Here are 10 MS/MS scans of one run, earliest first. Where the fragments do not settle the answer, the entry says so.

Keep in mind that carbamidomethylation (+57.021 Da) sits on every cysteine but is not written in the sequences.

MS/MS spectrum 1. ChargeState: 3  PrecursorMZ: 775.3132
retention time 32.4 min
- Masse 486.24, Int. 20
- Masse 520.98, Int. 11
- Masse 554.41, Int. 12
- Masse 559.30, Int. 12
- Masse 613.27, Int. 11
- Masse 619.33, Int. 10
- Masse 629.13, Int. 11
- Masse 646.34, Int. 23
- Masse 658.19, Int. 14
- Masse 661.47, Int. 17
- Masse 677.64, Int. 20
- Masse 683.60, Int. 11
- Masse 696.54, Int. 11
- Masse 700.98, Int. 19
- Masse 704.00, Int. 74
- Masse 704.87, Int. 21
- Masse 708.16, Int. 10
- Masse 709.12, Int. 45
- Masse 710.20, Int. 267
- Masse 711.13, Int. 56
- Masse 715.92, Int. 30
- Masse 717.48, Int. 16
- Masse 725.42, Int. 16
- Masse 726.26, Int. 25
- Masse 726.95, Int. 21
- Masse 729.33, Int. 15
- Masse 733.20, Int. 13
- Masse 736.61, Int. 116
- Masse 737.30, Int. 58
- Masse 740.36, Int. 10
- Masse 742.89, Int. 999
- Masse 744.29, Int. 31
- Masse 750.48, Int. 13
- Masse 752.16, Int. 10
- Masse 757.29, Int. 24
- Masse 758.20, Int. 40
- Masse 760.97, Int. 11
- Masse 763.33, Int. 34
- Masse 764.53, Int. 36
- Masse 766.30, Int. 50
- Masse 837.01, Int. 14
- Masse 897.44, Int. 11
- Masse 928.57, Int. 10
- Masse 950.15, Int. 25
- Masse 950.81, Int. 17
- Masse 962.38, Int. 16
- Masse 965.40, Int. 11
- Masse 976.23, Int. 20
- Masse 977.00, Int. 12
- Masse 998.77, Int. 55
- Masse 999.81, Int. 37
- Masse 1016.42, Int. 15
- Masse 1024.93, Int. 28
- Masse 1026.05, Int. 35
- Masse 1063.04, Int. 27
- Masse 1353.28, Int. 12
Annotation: b7-H2O = 710.20, b7-H2O isotope = 711.13, parent-H3PO4+++ = 742.89, y7-H3PO4 = 757.29, b18-H3PO4++ = 976.23, y17++ = 998.77, b18++ = 1024.93, y18++ = 1063.04
Shortlist:
1. AKKPESSKDS(ph)SEDES(ph)GPEEK, 15%
2. AKKPESSKDS(ph)S(ph)EDESGPEEK, 15%
3. AKKPES(ph)SKDSSEDES(ph)GPEEK, 15%
4. AKKPESSKDSS(ph)EDES(ph)GPEEK, 15%

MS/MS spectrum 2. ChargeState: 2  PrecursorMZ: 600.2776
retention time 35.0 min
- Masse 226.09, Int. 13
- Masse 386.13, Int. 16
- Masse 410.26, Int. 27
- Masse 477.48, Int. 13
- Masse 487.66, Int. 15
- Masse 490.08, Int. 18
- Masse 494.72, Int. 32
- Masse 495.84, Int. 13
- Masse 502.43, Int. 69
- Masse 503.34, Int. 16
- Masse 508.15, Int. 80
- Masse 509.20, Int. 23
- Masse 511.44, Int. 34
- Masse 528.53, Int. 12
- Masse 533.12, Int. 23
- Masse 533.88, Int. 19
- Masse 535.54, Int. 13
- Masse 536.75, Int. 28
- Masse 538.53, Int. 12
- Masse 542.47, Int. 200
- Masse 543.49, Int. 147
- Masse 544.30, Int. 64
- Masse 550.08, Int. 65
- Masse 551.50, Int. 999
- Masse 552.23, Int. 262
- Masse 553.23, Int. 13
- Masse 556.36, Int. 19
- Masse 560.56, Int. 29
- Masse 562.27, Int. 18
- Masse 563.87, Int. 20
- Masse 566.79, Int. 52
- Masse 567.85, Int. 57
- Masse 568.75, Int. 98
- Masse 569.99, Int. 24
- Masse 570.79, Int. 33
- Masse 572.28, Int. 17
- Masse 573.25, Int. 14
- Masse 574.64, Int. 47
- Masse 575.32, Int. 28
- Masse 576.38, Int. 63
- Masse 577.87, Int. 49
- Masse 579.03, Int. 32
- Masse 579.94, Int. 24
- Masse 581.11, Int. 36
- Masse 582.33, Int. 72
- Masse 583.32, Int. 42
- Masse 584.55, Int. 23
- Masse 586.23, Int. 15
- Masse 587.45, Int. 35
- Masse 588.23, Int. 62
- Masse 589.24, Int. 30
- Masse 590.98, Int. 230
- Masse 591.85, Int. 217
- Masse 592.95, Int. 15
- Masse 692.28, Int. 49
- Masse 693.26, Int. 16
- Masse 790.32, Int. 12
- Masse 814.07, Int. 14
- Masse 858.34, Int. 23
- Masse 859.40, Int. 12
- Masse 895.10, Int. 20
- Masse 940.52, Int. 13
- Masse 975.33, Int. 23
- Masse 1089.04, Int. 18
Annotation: y9-H3PO4++ = 494.72, y4 = 508.15, y4 isotope = 509.20, b5 = 511.44, parent-H3PO4++ = 551.50, b8-H3PO4 = 858.34, b8-H3PO4 isotope = 859.40
Shortlist:
1. IPAKTT(ph)PS(ph)PK, 75%
2. IPAKT(ph)TPS(ph)PK, 25%

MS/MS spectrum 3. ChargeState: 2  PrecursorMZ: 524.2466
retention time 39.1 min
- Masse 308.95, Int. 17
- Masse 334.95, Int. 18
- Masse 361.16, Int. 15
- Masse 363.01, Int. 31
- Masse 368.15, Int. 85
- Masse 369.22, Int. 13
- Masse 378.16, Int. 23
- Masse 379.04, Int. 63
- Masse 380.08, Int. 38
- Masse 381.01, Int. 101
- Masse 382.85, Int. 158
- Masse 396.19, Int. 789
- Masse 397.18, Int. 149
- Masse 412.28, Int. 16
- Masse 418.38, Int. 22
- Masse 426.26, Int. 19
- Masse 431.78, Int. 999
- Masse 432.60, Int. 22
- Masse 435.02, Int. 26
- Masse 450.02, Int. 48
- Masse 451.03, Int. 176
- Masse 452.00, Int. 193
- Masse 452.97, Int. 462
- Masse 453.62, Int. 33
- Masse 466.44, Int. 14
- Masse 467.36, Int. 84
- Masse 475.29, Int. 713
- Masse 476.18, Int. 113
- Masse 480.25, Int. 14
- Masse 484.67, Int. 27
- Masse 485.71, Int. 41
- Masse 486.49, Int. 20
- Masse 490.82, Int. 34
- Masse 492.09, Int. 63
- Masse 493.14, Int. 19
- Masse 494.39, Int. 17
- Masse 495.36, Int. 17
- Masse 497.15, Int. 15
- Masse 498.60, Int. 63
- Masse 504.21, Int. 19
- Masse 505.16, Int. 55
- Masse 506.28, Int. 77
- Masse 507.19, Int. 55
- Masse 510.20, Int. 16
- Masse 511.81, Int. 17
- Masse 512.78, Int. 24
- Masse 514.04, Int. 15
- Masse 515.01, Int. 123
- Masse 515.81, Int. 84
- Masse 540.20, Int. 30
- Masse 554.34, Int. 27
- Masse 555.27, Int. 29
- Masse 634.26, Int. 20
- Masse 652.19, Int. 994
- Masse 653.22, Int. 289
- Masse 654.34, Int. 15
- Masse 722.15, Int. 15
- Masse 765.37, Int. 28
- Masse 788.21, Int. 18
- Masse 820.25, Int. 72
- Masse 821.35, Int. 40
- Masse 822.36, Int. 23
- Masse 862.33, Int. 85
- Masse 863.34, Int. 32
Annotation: a5 = 368.15, b5-H2O = 378.16, y8-H3PO4++ = 382.85, b5 = 396.19, b5 isotope = 397.18, y8++ = 431.78, y9++ = 467.36, parent-H3PO4++ = 475.29, parent-H2O++ = 515.01, y6-H3PO4 = 554.34, y5 = 555.27, y6-H2O = 634.26, y6 = 652.19, y6 isotope = 653.22, y7 = 765.37, y8 = 862.33, y8 isotope = 863.34
Shortlist:
1. GGAPLPPSGS(ph)K, 80%
2. GGAPLPPS(ph)GSK, 20%

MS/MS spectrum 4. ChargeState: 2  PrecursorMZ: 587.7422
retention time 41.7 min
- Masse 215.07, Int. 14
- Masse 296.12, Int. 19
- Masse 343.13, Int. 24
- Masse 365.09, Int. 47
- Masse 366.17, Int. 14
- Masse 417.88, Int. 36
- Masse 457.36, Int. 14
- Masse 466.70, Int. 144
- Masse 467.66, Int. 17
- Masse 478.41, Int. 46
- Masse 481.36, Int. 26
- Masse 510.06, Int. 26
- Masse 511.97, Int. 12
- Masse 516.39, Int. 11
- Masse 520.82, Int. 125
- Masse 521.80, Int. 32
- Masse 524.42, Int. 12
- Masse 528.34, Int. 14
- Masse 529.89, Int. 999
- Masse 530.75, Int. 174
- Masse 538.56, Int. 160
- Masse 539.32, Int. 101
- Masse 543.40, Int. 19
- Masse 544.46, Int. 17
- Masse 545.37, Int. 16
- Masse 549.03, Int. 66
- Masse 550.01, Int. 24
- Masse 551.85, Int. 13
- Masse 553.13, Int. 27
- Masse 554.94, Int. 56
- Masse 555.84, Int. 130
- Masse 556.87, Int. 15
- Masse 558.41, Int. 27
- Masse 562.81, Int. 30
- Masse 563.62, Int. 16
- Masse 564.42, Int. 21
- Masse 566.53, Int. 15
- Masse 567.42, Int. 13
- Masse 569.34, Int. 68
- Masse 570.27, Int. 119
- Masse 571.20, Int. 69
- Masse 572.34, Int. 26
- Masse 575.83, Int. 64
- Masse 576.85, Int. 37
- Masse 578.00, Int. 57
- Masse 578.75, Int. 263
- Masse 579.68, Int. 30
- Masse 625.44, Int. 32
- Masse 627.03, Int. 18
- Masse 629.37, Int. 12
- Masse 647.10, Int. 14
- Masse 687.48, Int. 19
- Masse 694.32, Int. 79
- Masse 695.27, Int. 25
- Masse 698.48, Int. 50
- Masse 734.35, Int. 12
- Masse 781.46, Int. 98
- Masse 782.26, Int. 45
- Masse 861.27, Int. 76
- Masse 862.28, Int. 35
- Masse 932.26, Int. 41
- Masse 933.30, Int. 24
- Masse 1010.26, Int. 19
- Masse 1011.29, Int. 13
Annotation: y3 = 343.13, y8-H3PO4++ = 417.88, y8++ = 466.70, y4 = 510.06, parent-H3PO4++ = 538.56, b5 = 578.00, parent-H2O++ = 578.75, y6 = 694.32, y6 isotope = 695.27, y7 = 861.27, y7 isotope = 862.28, y8 = 932.26, y8 isotope = 933.30
Shortlist:
1. EIAS(ph)PSS(ph)PVK, 95%

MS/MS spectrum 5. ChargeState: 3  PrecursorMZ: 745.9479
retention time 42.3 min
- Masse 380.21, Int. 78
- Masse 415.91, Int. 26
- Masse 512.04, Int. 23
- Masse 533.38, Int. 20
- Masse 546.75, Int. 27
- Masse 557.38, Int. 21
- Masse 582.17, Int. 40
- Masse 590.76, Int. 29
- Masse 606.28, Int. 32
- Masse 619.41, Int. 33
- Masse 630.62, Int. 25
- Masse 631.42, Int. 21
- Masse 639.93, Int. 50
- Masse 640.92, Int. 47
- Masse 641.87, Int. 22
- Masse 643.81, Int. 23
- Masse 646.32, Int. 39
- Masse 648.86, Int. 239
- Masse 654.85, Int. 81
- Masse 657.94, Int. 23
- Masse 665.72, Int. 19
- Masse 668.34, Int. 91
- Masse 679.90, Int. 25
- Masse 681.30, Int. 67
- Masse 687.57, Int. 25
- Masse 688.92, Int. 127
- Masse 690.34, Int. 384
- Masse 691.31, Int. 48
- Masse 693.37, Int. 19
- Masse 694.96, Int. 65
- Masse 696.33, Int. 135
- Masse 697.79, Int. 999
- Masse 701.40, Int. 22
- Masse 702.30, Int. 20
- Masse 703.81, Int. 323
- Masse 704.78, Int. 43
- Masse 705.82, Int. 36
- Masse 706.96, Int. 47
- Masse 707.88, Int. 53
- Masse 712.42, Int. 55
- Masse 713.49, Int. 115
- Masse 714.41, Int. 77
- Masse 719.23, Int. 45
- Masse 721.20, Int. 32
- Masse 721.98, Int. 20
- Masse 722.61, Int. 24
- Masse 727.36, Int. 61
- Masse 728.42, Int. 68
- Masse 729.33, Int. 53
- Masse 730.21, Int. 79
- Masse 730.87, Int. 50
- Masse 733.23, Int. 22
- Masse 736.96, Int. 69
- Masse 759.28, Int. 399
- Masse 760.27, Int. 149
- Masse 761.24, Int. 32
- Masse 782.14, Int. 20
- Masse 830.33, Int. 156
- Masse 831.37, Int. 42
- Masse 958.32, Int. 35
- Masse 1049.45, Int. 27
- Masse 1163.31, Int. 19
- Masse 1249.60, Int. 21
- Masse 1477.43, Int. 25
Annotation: y7++ = 380.21, b11++ = 546.75, b12++ = 582.17, b13-H3PO4++ = 590.76, b14-H3PO4++ = 619.41, b15-H3PO4++ = 654.85, b14++ = 668.34, b16-H3PO4++ = 690.34, b7 = 696.33, b15++ = 703.81, parent-H3PO4+++ = 713.49, y15++ = 727.36, y7 = 759.28, y7 isotope = 760.27, y8 = 830.33, y8 isotope = 831.37, y10 = 958.32, b12 = 1163.31, b16 = 1477.43
Shortlist:
1. AGEAS(ph)AEST(ph)GAADGAAPEEGEAK, 50%
2. AGEAS(ph)AES(ph)TGAADGAAPEEGEAK, 40%

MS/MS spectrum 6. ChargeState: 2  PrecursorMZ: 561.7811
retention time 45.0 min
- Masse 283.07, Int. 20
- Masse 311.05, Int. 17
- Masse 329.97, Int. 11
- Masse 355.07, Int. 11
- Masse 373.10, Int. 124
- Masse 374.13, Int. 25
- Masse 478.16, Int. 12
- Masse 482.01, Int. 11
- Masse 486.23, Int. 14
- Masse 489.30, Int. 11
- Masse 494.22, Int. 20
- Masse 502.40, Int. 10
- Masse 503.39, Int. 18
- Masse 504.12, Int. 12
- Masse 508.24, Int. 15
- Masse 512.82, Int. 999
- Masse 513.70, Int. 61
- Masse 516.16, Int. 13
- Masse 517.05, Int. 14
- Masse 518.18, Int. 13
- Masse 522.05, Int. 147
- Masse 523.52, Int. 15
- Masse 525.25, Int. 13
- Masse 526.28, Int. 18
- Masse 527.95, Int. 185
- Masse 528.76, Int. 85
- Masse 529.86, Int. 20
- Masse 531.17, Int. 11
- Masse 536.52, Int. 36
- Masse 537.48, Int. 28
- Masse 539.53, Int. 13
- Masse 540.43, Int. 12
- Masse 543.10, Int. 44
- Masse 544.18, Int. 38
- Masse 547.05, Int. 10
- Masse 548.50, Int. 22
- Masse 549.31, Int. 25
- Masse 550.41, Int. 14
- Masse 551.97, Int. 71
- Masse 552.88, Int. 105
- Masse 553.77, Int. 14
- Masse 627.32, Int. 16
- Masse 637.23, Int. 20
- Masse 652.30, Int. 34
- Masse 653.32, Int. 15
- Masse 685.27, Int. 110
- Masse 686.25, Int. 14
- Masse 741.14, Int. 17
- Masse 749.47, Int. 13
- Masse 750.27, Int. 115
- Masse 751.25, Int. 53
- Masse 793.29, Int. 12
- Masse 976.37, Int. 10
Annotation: y3 = 373.10, y3 isotope = 374.13, parent-H3PO4++ = 512.82, b4-NH3 = 549.31, parent-H2O++ = 552.88, b5 = 637.23, b6-H3PO4 = 652.30, b6-H3PO4 isotope = 653.32, b6 = 750.27, b6 isotope = 751.25
Shortlist:
1. RS(ph)LEAIPEK, 99%

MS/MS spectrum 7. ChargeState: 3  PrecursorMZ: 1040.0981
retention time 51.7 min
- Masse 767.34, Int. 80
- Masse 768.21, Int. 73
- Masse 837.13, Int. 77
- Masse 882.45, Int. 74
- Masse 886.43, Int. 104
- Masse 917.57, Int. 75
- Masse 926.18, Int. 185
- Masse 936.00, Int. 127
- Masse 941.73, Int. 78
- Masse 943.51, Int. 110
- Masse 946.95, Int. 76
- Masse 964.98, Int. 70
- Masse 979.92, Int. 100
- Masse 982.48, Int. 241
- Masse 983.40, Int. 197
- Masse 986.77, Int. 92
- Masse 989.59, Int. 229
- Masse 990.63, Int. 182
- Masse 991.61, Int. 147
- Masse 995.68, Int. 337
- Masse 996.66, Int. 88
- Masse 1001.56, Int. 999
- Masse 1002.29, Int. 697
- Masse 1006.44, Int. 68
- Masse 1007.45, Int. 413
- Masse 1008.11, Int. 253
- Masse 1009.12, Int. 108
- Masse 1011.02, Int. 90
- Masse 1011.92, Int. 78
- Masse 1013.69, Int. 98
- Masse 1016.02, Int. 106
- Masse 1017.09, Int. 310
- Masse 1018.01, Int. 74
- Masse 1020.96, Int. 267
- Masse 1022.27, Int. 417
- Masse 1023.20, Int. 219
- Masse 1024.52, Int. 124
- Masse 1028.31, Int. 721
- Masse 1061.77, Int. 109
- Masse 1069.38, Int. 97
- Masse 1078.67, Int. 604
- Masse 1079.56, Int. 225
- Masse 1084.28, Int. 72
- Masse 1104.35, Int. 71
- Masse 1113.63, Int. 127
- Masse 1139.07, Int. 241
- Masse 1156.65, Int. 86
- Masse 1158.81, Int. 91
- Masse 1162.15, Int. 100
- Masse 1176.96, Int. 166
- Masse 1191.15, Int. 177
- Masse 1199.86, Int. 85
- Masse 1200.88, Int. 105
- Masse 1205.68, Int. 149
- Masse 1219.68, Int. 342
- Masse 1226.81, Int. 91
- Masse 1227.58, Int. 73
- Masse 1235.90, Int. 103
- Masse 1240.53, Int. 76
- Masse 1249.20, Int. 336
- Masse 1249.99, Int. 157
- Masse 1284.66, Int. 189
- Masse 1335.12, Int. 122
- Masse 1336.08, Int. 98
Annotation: y7 = 767.34, y16++ = 837.13, y8 = 882.45, y17++ = 886.43, y18++ = 936.00, y19++ = 986.77, y10-H2O = 1006.44, parent-H3PO4+++ = 1007.45, y10 = 1024.52, y21++ = 1078.67, y22++ = 1162.15, y23++ = 1205.68, y12 = 1240.53, y24++ = 1249.20, y25++ = 1284.66, y26++ or b27++ = 1335.12
Shortlist:
1. SSSSTTASSS(ph)PSTVVHSAHSEAADSTEMGDK, 70%
2. SSSSTTASSSPS(ph)TVVHSAHSEAADSTEMGDK, 10%
3. SSSSTTASS(ph)SPSTVVHSAHSEAADSTEMGDK, 10%

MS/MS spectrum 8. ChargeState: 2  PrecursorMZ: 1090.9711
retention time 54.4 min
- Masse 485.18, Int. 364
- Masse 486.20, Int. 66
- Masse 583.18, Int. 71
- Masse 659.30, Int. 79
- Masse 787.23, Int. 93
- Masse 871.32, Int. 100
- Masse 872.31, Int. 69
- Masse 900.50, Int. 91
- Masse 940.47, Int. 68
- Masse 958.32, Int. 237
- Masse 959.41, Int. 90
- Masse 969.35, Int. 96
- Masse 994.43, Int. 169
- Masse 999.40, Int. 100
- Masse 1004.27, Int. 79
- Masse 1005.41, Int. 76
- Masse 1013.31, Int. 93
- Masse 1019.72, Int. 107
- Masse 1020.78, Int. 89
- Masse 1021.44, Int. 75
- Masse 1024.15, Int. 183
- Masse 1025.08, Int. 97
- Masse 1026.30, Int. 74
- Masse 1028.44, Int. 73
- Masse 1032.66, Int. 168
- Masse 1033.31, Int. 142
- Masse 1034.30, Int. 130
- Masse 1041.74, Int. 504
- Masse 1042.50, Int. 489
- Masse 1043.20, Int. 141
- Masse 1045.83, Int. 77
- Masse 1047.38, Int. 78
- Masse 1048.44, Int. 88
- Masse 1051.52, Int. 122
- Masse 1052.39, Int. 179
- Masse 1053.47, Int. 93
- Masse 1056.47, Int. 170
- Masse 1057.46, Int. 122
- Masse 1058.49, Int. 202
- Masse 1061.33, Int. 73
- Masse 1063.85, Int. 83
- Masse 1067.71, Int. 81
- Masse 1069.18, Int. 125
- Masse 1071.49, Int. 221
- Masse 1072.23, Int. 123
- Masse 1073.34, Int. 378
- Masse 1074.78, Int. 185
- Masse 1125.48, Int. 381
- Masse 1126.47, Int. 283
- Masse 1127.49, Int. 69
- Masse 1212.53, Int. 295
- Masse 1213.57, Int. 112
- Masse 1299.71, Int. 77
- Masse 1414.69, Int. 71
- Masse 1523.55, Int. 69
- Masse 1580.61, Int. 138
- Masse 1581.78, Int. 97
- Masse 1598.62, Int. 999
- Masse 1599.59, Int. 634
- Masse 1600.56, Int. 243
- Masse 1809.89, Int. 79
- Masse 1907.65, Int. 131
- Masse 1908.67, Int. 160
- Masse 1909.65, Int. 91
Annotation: b5-H3PO4 = 485.18, b5-H3PO4 isotope = 486.20, b5 = 583.18, y6 = 659.30, y7 = 787.23, b9-H3PO4 = 871.32, b9-H3PO4 isotope = 872.31, y8 = 900.50, b10-H3PO4 = 958.32, b10-H3PO4 isotope = 959.41, b9 = 969.35, y9 = 1028.44, parent-H3PO4++ = 1041.74, b10 = 1056.47, b10 isotope = 1057.46, y10 = 1125.48, y10 isotope = 1126.47, y11 = 1212.53, y11 isotope = 1213.57, y12 = 1299.71, y13 = 1414.69, y15-H2O = 1580.61, y15-H2O isotope = 1581.78, y15 = 1598.62, y15 isotope = 1599.59, b17-H3PO4 = 1809.89, b17 = 1907.65, b17 isotope = 1908.67
Shortlist:
1. SS(ph)QSLPSDSSPQLQQEQPTG, 50%
2. S(ph)SQSLPSDSSPQLQQEQPTG, 35%
3. SSQS(ph)LPSDSSPQLQQEQPTG, 10%

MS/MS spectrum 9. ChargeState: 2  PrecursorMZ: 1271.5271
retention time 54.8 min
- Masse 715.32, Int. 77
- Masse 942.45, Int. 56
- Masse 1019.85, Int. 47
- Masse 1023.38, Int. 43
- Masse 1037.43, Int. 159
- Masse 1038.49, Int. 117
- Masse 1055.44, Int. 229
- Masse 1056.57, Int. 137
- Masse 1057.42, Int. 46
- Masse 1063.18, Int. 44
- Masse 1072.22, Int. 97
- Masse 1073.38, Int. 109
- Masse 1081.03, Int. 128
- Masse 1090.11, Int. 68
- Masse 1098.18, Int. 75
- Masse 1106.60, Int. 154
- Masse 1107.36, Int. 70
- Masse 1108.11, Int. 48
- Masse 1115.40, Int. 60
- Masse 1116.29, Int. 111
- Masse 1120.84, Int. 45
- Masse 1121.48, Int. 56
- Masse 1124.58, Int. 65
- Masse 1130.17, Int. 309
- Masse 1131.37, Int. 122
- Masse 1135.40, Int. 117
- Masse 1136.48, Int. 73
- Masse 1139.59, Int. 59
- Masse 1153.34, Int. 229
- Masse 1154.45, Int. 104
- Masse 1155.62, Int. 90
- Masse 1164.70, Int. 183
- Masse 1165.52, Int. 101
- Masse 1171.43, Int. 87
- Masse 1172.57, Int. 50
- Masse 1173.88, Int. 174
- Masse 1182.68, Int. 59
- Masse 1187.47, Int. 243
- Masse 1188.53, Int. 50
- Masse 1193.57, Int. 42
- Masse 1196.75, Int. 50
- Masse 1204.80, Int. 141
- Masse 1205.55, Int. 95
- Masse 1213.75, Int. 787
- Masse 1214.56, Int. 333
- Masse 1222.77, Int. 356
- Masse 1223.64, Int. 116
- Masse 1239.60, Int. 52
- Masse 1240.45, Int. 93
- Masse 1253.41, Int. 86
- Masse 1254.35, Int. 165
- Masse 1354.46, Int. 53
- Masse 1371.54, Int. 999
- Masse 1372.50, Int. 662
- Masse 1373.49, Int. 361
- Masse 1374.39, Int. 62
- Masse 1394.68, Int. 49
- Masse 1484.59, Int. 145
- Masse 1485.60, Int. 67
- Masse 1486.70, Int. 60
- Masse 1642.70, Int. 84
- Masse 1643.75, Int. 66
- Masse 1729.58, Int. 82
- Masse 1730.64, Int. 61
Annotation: b7-H3PO4 = 715.32, y21-H3PO4++ = 1072.22, b11-H3PO4 = 1073.38, y22-H3PO4++ = 1115.40, y21++ = 1120.84, y10 = 1130.17, y10 isotope = 1131.37, b11-H2O = 1153.34, y22++ = 1164.70, b11 = 1171.43, b11 isotope = 1172.57, y11 = 1187.47, y11 isotope = 1188.53, parent-H3PO4++ = 1222.77, y13 = 1371.54, y13 isotope = 1372.50, b14-H2O = 1394.68, y14 = 1484.59, y14 isotope = 1485.60, y16 = 1642.70, y16 isotope = 1643.75, y17 = 1729.58, y17 isotope = 1730.64
Shortlist:
1. TLSQSS(ph)ESGTLPSGPPGHTM(ox)EVSC, 35%
2. TLSQS(ph)SESGTLPSGPPGHTM(ox)EVSC, 30%
3. TLSQSSES(ph)GTLPSGPPGHTM(ox)EVSC, 10%
4. TLS(ph)QSSESGTLPSGPPGHTM(ox)EVSC, 10%

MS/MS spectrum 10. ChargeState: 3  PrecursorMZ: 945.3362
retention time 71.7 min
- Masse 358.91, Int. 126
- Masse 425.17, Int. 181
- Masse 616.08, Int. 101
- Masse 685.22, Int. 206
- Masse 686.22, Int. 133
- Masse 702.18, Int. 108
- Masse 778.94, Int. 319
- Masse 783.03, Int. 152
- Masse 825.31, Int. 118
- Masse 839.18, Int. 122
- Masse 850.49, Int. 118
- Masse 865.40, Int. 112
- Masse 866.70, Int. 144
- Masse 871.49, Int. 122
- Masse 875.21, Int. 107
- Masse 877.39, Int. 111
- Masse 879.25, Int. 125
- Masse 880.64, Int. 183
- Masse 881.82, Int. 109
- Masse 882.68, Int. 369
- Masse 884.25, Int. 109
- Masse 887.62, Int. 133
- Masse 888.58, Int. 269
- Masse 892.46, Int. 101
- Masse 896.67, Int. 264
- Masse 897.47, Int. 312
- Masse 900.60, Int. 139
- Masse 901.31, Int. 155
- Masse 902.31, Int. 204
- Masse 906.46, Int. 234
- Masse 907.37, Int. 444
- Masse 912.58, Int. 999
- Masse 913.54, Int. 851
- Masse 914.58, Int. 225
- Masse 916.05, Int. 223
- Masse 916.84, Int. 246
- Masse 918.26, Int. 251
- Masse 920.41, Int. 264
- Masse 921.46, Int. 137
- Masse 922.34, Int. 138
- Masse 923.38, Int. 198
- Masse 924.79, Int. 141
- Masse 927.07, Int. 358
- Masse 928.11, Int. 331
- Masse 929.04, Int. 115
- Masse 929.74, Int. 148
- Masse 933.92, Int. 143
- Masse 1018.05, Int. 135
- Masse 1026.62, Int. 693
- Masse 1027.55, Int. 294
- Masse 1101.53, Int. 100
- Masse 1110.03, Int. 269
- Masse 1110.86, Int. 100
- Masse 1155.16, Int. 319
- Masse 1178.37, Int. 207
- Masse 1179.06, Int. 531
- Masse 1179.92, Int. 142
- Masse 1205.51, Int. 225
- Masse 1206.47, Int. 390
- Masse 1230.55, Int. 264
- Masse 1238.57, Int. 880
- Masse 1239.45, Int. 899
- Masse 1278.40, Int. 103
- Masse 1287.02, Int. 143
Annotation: y3 = 425.17, b6 = 616.08, b7-H3PO4 or y5-NH3 = 685.22, y5 = 702.18, y12++ = 778.94, b7 = 783.03, y6 = 865.40, b9-H3PO4 or b17-H3PO4++ = 879.25, y14++ = 901.31, parent-H3PO4+++ = 912.58, y15++ = 929.74, y17++ = 1026.62, y18++ = 1110.03, b21++ = 1205.51, y20++ = 1238.57, b12 = 1278.40, b22++ = 1287.02
Shortlist:
1. DGGEPCS(ph)PPGPFDGCEDDYNYYSR, 90%

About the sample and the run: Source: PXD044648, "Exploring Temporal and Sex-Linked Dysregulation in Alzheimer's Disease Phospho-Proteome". Origin (species): Mus musculus. Sample details: material: hippocampus; time: 9 months of age; extract: TiO2-enriched phosphopeptides. Protein cleavage by trypsin. Mass spectrometer LTQ Orbitrap Elite, fragmentation CID. Fragments were measured at unit resolution, so match them within 0.5 m/z.